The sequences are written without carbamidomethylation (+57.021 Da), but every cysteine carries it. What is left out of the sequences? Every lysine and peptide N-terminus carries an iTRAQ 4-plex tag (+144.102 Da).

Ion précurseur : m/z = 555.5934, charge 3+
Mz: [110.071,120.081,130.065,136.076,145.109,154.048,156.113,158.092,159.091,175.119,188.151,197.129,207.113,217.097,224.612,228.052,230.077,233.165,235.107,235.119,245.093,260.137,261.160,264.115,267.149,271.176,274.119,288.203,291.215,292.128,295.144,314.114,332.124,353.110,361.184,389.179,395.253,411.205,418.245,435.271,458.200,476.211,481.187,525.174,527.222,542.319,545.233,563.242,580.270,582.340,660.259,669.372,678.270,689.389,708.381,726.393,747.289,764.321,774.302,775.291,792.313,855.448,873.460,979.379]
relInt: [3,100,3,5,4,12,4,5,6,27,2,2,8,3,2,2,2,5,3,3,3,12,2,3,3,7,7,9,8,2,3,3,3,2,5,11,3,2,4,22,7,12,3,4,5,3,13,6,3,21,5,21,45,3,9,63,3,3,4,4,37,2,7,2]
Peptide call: DESSDNFGSFFLR
Assignment confidence: 99%
Lower-ranked matches: none close
Chemical formula: C71[13C]3H105N18[15N]O25 | Monoisotopic mass: 1663.7600 Da | Precursor mass error: -1.0 ppm | Order not fixed by the main ion series: none
Ions assigned: y1+ at 175.119 | y2+ at 288.203 | y3+ at 435.271 | y4+ at 582.340 | y5+ at 669.372 | y6+ at 726.393 | y7+ at 873.460 | b1+ at 260.137 | b2+ at 389.179 | b3+ at 476.211 | b4+ at 563.242 | b5+ at 678.270 | b6+ at 792.313 | y1-NH3+ at 158.092 | y2-NH3+ at 271.176 | y3-NH3+ at 418.245 | y6-H2O+ at 708.381 | y7-H2O+ at 855.448 | b3-H2O+ at 458.200 | b4-H2O+ at 545.233 | b5-H2O+ at 660.259 | b6-H2O+ at 774.302 | b6-NH3+ at 775.291 | b8-NH3+ at 979.379 | a2+ at 361.184 | a6+ at 764.321 | internal SF-CO at 207.113 | internal SF-H2O at 217.097 | internal DN at 230.077 | internal FL-CO at 233.165 | internal SF at 235.107 | internal FL at 261.160 | internal FF-CO at 267.149 | internal FGS-H2O at 274.119 | internal FGS at 292.128 | internal FF at 295.144 | imm F at 120.081 | cleaved tag at 145.109

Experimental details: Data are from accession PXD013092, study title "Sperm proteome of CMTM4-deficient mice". Sample from Mus musculus. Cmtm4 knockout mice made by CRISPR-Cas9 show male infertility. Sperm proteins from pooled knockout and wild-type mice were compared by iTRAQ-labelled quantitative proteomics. The protease used was trypsin. Acquisition instrument: Q Exactive.